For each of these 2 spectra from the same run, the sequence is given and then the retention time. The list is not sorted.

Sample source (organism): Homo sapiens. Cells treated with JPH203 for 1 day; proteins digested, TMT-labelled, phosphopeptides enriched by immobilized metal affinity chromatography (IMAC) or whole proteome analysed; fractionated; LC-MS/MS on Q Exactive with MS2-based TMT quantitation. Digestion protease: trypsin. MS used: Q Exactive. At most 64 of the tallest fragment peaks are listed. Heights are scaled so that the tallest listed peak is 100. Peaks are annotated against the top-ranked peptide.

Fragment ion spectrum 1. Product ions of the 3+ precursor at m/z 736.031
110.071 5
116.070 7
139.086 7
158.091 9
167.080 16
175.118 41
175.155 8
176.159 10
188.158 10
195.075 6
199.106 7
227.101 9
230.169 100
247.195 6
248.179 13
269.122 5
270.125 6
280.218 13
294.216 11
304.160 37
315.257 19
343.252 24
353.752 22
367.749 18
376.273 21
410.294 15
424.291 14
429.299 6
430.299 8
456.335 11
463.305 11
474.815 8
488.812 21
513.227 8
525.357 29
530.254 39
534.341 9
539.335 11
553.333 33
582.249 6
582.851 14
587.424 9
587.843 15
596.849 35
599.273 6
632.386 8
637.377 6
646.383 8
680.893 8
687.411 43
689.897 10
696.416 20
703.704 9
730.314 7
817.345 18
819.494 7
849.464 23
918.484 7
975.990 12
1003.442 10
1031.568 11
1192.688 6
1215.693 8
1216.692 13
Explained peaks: y1-NH3 at 158.091, y1 at 175.118, whole tag at 230.169, b1^2+ at 294.216, y2 at 304.160, b2^2+ at 367.749, b3^2+ at 424.291, b4^2+ at 488.812, y4-NH3 at 513.227, y4 at 530.254, b5^2+ at 553.333, b1 at 587.424, b6-H2O^2+ at 587.843, b6^2+ at 596.849, y5-H3PO4 at 599.273, b7-H2O^2+ at 637.377, b7^2+ at 646.383, b8-H2O^2+ at 680.893, b8^2+ at 689.897, y6-H3PO4 at 730.314, y7-H3PO4 at 817.345, y9-H3PO4 at 1003.442, b6 at 1192.688
Plausible peptides:
* (tmt)-K(tmt)FLEESVSMS(ph)PEER	0.98
Eluted at 69.0 min

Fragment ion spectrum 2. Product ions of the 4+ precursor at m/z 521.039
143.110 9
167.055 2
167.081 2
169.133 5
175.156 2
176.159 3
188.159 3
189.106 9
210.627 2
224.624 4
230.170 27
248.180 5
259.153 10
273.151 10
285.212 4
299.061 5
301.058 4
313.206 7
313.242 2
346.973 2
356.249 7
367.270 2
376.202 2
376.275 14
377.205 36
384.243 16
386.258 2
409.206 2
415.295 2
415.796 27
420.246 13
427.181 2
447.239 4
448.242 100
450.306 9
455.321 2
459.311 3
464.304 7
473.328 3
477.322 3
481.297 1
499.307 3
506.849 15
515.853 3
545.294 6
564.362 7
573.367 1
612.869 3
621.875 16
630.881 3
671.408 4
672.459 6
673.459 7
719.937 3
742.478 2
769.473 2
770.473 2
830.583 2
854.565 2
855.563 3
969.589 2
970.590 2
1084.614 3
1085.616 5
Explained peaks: whole tag at 230.170, y2^2+ at 367.270, y1 at 376.275, b1 at 377.205, b2-CH4SO at 384.243, int PPVD at 409.206, y3^2+ at 415.796, a2 at 420.246, int PVDD at 427.181, b2 at 448.242, y4-H3PO4^2+ at 450.306, b3-CH4SO at 481.297, y5-H3PO4^2+ at 506.849, b3 at 545.294, y6-H3PO4^2+ at 564.362, y7-H3PO4^2+ at 621.875, y8-H3PO4^2+ at 671.408, y9-H3PO4^2+ at 719.937, y3 at 830.583
Plausible peptides:
* (tmt)-M(ox)APPVDDLS(ph)PK(tmt)K(tmt)	0.99
Eluted at 56.7 min